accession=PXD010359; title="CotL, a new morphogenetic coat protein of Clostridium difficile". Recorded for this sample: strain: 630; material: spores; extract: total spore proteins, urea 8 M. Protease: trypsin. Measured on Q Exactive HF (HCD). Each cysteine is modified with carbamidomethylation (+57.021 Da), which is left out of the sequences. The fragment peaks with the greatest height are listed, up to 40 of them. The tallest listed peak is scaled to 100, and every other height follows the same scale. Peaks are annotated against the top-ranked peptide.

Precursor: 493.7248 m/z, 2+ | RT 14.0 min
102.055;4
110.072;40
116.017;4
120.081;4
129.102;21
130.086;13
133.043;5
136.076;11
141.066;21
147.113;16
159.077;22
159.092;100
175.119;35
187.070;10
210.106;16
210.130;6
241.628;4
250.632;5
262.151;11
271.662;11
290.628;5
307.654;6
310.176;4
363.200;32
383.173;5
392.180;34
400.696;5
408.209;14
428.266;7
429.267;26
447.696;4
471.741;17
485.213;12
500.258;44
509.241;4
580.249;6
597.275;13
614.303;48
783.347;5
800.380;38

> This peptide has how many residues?
8 amino acid residues.

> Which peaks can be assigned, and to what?
175.119 y1, 262.151 y2, 363.200 y3, 500.258 y4, 250.632 y4^2, 614.303 y5, 307.654 y5^2, 800.380 y6, 400.696 y6^2, 187.070 b2, 241.628 y4-H2O^2, 597.275 y5-NH3, 783.347 y6-NH3, 392.180 y6-NH3^2, 159.077 a2, 485.213 precursor-NH3^2, 102.055 imm. E, 110.072 imm. H, 159.092 imm. W

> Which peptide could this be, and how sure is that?
GEWNHTSR, very high, 99%

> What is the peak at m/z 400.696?
m/z 400.696, ion y6^2, the last 6 residues (WNHTSR), charge 2+.

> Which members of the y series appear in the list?
y1, y2, y3, y4, y5 and y6.